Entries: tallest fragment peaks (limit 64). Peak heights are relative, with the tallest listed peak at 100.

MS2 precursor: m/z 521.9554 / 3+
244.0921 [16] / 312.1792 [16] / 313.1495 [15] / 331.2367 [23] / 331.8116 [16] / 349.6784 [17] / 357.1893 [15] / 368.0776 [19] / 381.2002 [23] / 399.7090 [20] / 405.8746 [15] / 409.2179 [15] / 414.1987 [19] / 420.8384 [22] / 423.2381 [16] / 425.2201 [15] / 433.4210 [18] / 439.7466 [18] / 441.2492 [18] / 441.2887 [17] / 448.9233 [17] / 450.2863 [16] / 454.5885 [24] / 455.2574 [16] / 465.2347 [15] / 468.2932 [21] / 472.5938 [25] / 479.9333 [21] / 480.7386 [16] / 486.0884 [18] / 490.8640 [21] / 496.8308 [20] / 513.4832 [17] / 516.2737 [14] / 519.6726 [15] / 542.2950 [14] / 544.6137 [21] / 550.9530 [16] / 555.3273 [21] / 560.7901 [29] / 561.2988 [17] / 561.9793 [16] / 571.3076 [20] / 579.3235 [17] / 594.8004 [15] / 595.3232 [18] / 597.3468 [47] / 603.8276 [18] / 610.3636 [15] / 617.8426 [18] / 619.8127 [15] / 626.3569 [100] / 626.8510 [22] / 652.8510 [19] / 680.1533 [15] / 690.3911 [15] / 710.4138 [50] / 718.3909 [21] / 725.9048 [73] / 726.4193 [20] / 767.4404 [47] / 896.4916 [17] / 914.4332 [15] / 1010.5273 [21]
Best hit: [+42.0106]-AAQKINEGLEHLAK
Probability: 0.99
Mass error: +1.7 ppm
Share of listed intensity explained: 41%
Bonds covered: 11 of 13
Precursor neutral mass: 1562.844 Da
Residues the ladder does not order: L12-K14
Ion assignments:
331.2367	y3
468.2932	y4
597.3468	y5
710.4138	y6
767.4404	y7
896.4916	y8
1010.5273	y9
626.3569	y11++
690.3911	y12++
725.9048	y13++
313.1495	b3
441.2492	b4
450.2863	y4-H2O
579.3235	y5-H2O
439.7466	y8-H2O++
617.8426	y11-NH3++
423.2381	b4-H2O
516.2737	prec-NH3+++
414.1987	internal INEG

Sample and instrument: Source species: Mus musculus. Sample conditions: material: cerebellum; extract: endogenous peptide extract. Peptides analyzed as is, no protease digest. Acquisition instrument: timsTOF HT.